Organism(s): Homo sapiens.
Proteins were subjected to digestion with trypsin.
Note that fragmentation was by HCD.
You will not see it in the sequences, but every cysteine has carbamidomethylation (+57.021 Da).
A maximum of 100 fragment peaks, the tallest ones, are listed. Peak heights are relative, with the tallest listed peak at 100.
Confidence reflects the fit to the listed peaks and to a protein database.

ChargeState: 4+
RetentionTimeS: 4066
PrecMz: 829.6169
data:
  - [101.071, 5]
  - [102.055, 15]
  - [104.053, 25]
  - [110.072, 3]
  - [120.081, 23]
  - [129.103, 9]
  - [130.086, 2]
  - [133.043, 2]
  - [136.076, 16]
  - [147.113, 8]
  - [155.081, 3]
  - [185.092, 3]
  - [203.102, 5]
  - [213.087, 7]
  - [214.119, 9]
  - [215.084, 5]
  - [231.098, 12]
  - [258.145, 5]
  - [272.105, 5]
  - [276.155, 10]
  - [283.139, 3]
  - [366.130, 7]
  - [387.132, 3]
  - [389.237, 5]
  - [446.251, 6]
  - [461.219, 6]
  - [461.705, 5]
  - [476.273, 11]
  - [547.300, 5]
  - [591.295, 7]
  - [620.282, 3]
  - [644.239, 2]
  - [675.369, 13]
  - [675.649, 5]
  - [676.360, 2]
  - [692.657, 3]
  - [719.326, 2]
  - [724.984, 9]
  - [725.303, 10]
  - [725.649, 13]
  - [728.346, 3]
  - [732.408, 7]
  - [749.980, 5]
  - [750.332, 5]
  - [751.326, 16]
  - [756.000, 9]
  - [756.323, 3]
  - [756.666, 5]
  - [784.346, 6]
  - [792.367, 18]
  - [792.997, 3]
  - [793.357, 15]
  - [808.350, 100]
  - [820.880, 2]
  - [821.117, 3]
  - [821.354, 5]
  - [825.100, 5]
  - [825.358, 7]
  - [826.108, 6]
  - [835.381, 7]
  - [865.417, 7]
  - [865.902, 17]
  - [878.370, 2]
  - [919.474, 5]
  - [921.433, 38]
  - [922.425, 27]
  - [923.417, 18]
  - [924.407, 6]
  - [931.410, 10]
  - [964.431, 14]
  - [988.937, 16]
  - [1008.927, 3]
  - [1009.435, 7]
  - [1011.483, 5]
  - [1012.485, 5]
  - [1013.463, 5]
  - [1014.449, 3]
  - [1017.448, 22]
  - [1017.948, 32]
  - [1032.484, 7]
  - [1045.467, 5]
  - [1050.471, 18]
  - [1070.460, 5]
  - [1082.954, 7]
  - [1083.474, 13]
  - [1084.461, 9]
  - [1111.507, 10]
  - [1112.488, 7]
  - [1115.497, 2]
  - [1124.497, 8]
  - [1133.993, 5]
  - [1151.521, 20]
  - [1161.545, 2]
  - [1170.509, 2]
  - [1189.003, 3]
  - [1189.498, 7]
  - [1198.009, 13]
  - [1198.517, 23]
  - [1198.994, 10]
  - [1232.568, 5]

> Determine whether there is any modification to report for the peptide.
No, there is none to report.

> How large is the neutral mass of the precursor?
The m/z less the proton mass (1.00728), all multiplied by 4, is 3314.438 Da.

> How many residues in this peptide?
A total of 28 residues.

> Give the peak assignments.
- 147.113: y1
- 276.155: y2
- 389.237: y3
- 476.273: y4
- 591.295: y5
- 751.326: y6
- 808.350: y7
- 921.433: y8
- 461.219: y8++
- 1050.471: y9
- 1151.521: y10
- 446.251: b4
- 547.300: b5
- 675.369: b6
- 835.381: b7
- 964.431: b8
- 1111.507: b9
- 1198.517: b10
- 792.367: b13++
- 865.902: b14++
- 931.410: b15++
- 988.937: b16++
- 1017.448: b17++
- 1082.954: b18++
- 756.000: b19+++
- 1198.009: b20++
- 129.103: y1-H2O
- 130.086: y1-NH3
- 258.145: y2-H2O
- 719.326: b12-NH3++
- 922.425: b15-H2O++
- 1008.927: b17-NH3++
- 1124.497: b19-H2O++
- 1189.003: b20-H2O++
- 1189.498: b20-NH3++
- 825.100: p-H2O++++
- 825.358: p-NH3++++
- 203.102: internal TE-CO
- 213.087: internal TE-H2O
- 231.098: internal TE
- 101.071: immonium Q
- 102.055: immonium E
- 104.053: immonium M
- 120.081: immonium F
- 133.043: immonium C(cam)
- 1017.948: b17++ iso1

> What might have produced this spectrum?
  FRAATQCEFSKQEFMDGMTELGCDSIEK [0.99]

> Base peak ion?
m/z: 808.350 | Ion: y7 | Description: the last 7 residues (GCDSIEK), charge 1+